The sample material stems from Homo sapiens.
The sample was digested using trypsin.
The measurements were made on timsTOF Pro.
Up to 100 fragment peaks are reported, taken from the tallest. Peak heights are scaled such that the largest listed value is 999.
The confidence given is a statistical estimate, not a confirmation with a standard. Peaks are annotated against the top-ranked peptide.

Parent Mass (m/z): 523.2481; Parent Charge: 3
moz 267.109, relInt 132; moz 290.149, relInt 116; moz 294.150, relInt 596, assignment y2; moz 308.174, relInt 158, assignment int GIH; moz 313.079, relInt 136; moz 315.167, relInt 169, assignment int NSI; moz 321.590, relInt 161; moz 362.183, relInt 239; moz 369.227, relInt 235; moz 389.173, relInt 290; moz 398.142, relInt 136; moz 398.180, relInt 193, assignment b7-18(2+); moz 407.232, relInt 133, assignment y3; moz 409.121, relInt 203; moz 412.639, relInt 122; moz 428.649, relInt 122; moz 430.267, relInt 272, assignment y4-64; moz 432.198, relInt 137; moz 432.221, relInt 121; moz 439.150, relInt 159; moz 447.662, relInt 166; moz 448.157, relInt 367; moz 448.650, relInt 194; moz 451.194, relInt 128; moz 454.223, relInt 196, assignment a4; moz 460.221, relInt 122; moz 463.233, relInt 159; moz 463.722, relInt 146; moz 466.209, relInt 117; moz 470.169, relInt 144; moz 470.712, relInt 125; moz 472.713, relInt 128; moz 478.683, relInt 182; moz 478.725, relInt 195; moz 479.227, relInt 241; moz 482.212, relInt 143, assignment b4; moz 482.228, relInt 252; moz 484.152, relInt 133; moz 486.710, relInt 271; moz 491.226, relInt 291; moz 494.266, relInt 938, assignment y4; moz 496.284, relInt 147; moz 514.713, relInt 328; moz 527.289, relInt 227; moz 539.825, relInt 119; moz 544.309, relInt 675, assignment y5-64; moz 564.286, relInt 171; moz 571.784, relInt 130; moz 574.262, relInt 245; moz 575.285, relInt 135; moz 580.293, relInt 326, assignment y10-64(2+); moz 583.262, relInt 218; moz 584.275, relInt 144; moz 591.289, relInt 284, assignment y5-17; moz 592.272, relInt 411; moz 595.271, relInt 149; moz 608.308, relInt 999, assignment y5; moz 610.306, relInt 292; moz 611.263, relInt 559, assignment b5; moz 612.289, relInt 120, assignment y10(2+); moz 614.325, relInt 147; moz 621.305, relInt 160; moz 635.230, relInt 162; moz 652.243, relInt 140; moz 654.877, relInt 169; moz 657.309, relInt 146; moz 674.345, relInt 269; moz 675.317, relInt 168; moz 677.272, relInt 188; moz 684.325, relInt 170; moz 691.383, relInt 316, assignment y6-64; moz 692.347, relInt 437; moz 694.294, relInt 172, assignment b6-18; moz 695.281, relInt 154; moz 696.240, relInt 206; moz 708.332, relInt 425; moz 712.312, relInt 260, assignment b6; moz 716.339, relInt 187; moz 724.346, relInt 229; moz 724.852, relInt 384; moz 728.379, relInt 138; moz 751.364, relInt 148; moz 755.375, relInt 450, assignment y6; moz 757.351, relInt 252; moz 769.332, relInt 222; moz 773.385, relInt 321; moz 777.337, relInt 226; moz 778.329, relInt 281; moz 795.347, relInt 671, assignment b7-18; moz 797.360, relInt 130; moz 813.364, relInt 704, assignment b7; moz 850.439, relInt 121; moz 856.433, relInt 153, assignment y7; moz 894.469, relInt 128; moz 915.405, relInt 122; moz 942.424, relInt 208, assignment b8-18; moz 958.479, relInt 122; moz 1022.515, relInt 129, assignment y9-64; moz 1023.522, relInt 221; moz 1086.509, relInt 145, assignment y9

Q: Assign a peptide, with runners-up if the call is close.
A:
1. C[+71.0371]GIHETTFNSIM[+15.9949]K [confident]

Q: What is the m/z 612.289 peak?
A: The identity of the m/z 612.289 peak is y10(2+): the last 10 residues (HETTFNSIMK), charge 2+.